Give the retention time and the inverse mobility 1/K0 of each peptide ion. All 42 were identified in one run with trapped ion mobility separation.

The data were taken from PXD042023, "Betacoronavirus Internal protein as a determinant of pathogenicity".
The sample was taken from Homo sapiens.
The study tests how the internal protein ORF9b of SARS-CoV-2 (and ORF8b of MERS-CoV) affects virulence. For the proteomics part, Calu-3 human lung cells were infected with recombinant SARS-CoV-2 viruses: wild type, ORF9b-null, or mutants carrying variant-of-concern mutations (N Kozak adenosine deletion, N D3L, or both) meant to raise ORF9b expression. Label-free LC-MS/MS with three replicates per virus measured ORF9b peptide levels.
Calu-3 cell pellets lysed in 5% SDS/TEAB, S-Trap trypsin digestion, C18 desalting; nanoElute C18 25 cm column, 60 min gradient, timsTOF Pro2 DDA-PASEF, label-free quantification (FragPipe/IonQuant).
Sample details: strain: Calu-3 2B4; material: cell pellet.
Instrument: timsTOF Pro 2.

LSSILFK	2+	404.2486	32.9	0.750
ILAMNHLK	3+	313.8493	18.1	0.695
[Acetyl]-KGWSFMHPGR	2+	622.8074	28.0	0.920
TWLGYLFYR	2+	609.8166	48.7	0.929
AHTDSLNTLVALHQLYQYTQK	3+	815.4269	42.3	1.052
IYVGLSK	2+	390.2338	22.9	0.770
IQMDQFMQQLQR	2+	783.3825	42.1	1.046
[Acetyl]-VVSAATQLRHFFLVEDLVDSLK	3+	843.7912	46.7	0.995
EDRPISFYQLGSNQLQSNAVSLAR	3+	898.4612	42.6	1.017
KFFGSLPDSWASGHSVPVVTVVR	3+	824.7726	43.0	0.974
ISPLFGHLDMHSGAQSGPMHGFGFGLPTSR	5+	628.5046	44.1	0.940
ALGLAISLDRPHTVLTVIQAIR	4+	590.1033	47.7	0.896
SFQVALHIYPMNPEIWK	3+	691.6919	47.6	0.965
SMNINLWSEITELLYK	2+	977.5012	58.4	1.188
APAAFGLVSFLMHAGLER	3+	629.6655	54.2	0.890
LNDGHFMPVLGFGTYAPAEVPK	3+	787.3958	45.9	1.036
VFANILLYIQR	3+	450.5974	49.4	0.775
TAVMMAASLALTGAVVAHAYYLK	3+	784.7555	53.1	1.091
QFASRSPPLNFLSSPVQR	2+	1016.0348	39.3	1.184
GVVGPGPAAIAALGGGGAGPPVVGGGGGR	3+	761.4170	44.2	1.041
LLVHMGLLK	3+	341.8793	34.6	0.754
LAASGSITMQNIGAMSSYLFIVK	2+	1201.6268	53.7	1.288
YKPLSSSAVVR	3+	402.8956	17.4	0.759
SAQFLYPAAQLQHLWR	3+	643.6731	45.8	0.945
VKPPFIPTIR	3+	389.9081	34.1	0.738
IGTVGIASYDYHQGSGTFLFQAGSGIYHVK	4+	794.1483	43.3	1.062
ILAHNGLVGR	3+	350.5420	16.7	0.745
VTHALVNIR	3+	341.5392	17.6	0.700
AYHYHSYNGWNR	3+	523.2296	15.2	0.823
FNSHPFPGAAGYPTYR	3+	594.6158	30.1	0.848
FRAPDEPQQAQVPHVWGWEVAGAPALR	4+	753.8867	42.6	1.015
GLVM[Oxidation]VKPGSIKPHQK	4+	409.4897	14.4	0.772
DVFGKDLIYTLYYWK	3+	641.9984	53.1	0.919
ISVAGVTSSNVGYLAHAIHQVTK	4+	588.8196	41.8	0.866
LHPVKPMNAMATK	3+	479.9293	15.3	0.846
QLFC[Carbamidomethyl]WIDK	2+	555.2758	40.8	0.883
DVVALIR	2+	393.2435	33.8	0.767
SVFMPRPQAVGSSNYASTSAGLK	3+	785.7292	33.7	0.962
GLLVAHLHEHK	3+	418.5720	12.6	0.727
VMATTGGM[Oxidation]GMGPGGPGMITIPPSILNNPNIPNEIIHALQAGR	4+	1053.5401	55.6	1.173
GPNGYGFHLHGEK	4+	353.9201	16.0	0.714
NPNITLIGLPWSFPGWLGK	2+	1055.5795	57.4	1.242